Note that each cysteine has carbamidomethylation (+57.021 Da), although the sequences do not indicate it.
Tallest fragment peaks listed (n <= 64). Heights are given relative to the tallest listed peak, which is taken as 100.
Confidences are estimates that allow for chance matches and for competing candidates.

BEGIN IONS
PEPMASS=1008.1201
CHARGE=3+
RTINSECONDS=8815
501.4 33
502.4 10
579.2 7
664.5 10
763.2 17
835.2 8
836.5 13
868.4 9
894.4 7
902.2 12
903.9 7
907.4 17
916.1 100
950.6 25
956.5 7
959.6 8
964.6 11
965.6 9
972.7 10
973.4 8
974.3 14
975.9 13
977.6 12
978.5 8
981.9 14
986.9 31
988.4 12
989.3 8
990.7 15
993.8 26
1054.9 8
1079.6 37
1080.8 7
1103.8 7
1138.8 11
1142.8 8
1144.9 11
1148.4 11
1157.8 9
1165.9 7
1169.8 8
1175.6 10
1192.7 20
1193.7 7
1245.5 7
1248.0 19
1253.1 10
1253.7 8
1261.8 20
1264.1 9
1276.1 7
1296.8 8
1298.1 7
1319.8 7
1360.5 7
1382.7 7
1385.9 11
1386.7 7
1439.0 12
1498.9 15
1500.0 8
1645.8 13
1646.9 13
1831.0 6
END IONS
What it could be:
1. (carb)-IAGENPDYHTEDLFNAIENGDYPAWK, less likely, 30%
Explained peaks: y(4) (501.4); y(4) 13C (502.4); y(5) (664.5); y(13)^2+ (763.2); y(7) (836.5); b(16)^2+ (916.1); y(8) (950.6); y(25)^3+ (956.5); b(17)^2+ (972.7); y(9) (1079.6); y(9) 13C (1080.8); y(10)-NH3 (1175.6); y(10) (1192.7); y(10) 13C (1193.7); b(11)-NH3 (1253.7); b(22)^2+ (1261.8); b(25)^2+ (1439.0); b(13) (1498.9); b(13) 13C (1500.0); b(14) (1645.8); b(14) 13C (1646.9); b(16) (1831.0)

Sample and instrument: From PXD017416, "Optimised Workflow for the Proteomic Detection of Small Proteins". Taxon: Bacillus subtilis subsp. subtilis str. 168. Sample details: strain: 168 trp+; material: cells; extract: Lys-C digest; method: LTQ Orbitrap Elite, CID. Acquired with CID fragmentation. Low-resolution MS/MS; allow 0.5 m/z on fragment masses.